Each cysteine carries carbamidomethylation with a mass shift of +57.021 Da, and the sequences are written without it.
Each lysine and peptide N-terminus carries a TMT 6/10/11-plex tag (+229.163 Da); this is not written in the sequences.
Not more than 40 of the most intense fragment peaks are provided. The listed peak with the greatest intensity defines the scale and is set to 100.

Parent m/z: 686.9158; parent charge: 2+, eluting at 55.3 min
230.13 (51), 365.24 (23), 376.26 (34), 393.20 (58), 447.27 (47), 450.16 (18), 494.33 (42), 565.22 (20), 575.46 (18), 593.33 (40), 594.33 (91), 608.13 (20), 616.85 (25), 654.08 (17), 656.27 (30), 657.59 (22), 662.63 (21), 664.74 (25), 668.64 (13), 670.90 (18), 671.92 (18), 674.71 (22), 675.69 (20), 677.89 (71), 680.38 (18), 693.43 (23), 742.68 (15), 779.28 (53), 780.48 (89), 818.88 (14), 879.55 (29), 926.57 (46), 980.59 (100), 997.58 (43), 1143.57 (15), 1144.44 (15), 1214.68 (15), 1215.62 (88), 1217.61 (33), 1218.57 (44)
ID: YTVSVFAK
Estimated confidence: very strong
Formula: C60[13C]8H107N11[15N]2O16
Mass error: +0.2 ppm
Neutral mass: 1371.817 Da
Residues whose order the peaks leave open: none
Peak labels: 365.24 -> a1, 376.26 -> y1, 393.20 -> b1, 447.27 -> y2, 494.33 -> b2, 565.22 -> a3, 575.46 -> b3-18, 593.33 -> b3, 594.33 -> y3, 677.89 -> precursor-18^2, 680.38 -> b4, 693.43 -> y4, 780.48 -> y5, 879.55 -> y6, 926.57 -> b6, 980.59 -> y7, 997.58 -> b7

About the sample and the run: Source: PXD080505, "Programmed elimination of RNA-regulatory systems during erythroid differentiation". Species listed for the study: Homo sapiens and Mus musculus. Conditions of this sample: material: sorted blood reticulocytes; method: TMT multiplexed, SPS-MS3 with FAIMS; fraction: BPRP fraction 06. Digestion enzyme: trypsin. Frag. method: CID. Expect fragment mass errors of up to 0.5 m/z.